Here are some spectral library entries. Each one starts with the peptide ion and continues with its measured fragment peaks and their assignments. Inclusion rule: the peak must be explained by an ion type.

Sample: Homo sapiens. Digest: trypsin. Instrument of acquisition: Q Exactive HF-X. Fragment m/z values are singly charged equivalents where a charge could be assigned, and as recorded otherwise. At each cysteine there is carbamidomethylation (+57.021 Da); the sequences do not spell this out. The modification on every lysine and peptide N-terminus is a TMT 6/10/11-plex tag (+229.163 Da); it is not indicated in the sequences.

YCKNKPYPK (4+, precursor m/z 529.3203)
m/z: 136.08, relInt: 0.017, ann: Y immonium
m/z: 230.17, relInt: 0.377, ann: tag ion
m/z: 237.17, relInt: 0.018, ann: y2++
m/z: 365.24, relInt: 0.015, ann: a1
m/z: 376.28, relInt: 0.072, ann: y1
m/z: 393.23, relInt: 0.027, ann: b1
m/z: 473.33, relInt: 0.351, ann: y2
m/z: 636.39, relInt: 0.022, ann: y3
m/z: 733.45, relInt: 0.122, ann: y4
m/z: 1024.57, relInt: 0.043, ann: b4
m/z: 1204.75, relInt: 0.020, ann: y6
m/z: 1353.83, relInt: 0.144, ann: a5
m/z: 1381.83, relInt: 0.110, ann: b5
m/z: 1613.95, relInt: 0.178, ann: a7
m/z: 1641.94, relInt: 0.131, ann: b7
m/z: 1722.04, relInt: 0.046, ann: y8
m/z: 2114.27, relInt: 1.000, ann: p
Probability: 99%